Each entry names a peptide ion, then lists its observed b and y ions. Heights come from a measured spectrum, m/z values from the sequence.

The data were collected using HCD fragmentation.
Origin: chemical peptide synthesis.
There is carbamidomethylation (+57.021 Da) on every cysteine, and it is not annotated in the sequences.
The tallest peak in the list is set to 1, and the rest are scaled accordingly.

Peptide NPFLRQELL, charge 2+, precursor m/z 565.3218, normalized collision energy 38
- 132.102 0.383 y1
- 212.103 0.126 b2
- 245.186 0.147 y2
- 359.171 0.171 b3
- 378.711 0.012 b6 2+
- 443.233 0.038 b7 2+
- 472.255 0.018 b4
- 508.300 0.042 y8 2+
- 628.357 0.088 b5
- 658.388 0.490 y5
- 756.415 0.053 b6
- 771.472 1.000 y6
- 885.458 0.394 b7
- 918.541 0.808 y7
- 998.542 0.062 b8
- 1015.594 0.137 y8

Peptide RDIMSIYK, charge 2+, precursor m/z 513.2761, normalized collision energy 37
- 147.113 0.535 y1
- 258.634 0.003 b4 2+
- 272.135 0.083 b2
- 302.150 0.024 b5 2+
- 310.176 0.421 y2
- 385.219 0.096 b3
- 423.260 0.014 y3
- 510.292 0.018 y4
- 516.260 0.177 b4
- 603.292 1.000 b5
- 641.333 0.014 y5
- 716.376 0.631 b6
- 754.417 0.008 y6
- 869.444 0.009 y7
- 879.439 0.139 b7

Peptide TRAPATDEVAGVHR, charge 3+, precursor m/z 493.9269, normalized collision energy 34
- 156.593 0.022 y2 2+
- 175.119 0.209 y1
- 206.127 0.017 y3 2+
- 234.638 0.063 y4 2+
- 258.156 0.037 b2
- 270.156 0.128 y5 2+
- 299.669 0.016 b6 2+
- 312.178 0.109 y2
- 319.690 0.066 y6 2+
- 329.193 0.082 b3
- 357.182 0.077 b7 2+
- 384.212 0.013 y7 2+
- 411.246 0.060 y3
- 421.704 0.134 b8 2+
- 468.268 0.578 y4
- 471.238 0.040 b9 2+
- 497.283 0.209 b5
- 539.305 1.000 y5
- 598.331 0.146 b6
- 638.373 0.215 y6
- 713.358 0.423 b7
- 767.416 0.070 y7
- 842.400 0.621 b8
- 882.443 0.042 y8
- 941.469 0.066 b9

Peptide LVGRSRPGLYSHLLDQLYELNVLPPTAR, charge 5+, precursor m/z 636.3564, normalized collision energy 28
- 175.119 0.026 y1
- 213.160 0.008 b2
- 222.632 0.013 y4 2+
- 271.158 0.173 y5 2+
- 327.700 0.013 y6 2+
- 441.914 0.011 b12 3+
- 444.257 0.110 y4
- 479.609 0.021 b13 3+
- 517.304 0.007 b14 3+
- 541.309 1.000 y5
- 555.646 0.078 b15 3+
- 593.838 0.013 b11 2+
- 598.332 0.357 b16 3+
- 636.027 0.383 b17 3+
- 654.393 0.139 y6
- 662.368 0.077 b12 2+
- 690.381 0.137 b18 3+
- 718.910 0.050 b13 2+
- 733.395 0.504 b19 3+
- 753.462 0.036 y7
- 771.090 0.057 b20 3+
- 775.452 0.041 b14 2+
- 809.104 0.117 b21 3+
- 832.965 0.104 b15 2+
- 842.127 0.063 b22 3+
- 867.505 0.029 y8
- 896.995 0.111 b16 2+
- 944.524 0.007 b25 3+
- 953.536 0.138 b17 2+
- 1035.068 0.046 b18 2+
- 1099.589 0.083 b19 2+
- 1156.131 0.014 b20 2+
- 1213.153 0.044 b21 2+

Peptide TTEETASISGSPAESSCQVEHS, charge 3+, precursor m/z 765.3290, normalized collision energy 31
- 203.103 1.000 b2
- 243.109 0.610 y2
- 332.145 0.271 b3
- 372.151 0.232 y3
- 471.220 0.389 y4
- 562.235 0.309 b5
- 615.756 0.270 y11 2+
- 759.309 0.453 y6
- 846.341 0.428 y7
- 933.373 0.874 y8
- 1062.416 0.900 y9
- 1133.453 0.680 y10
- 1230.505 0.362 y11
- 1461.591 0.235 y14

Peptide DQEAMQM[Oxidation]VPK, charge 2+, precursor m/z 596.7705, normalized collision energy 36
- 147.113 0.174 y1
- 244.093 0.793 b2
- 244.166 1.000 y2
- 343.234 0.102 y3
- 373.135 0.277 b3
- 444.173 0.071 b4
- 490.269 0.113 y4
- 618.328 0.161 y5
- 749.368 0.222 y6
- 820.406 0.253 y7
- 949.448 0.174 y8

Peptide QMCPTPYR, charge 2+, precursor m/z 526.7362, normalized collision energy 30
- 175.119 0.088 y1
- 260.106 0.091 b2
- 317.171 0.107 y5 2+
- 338.182 0.011 y2
- 397.187 0.108 y6 2+
- 420.137 0.072 b3
- 435.235 0.274 y3
- 536.283 0.067 y4
- 633.336 1.000 y5
- 793.366 0.467 y6
- 924.407 0.050 y7

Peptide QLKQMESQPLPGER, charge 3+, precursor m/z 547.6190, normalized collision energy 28
- 175.119 0.066 y1
- 181.095 0.013 y3 2+
- 229.622 0.047 y4 2+
- 242.150 0.020 b2
- 334.690 0.129 y6 2+
- 361.183 0.025 y3
- 379.697 0.017 b6 2+
- 423.213 0.057 b7 2+
- 458.236 0.664 y4
- 487.242 0.065 b8 2+
- 535.769 0.018 b9 2+
- 571.320 0.067 y5
- 592.311 0.021 b10 2+
- 629.344 0.013 b5
- 668.373 1.000 y6
- 756.896 0.028 y13 2+
- 758.387 0.045 b6
- 796.431 0.023 y7
- 845.419 0.043 b7
- 883.463 0.029 y8
- 973.477 0.068 b8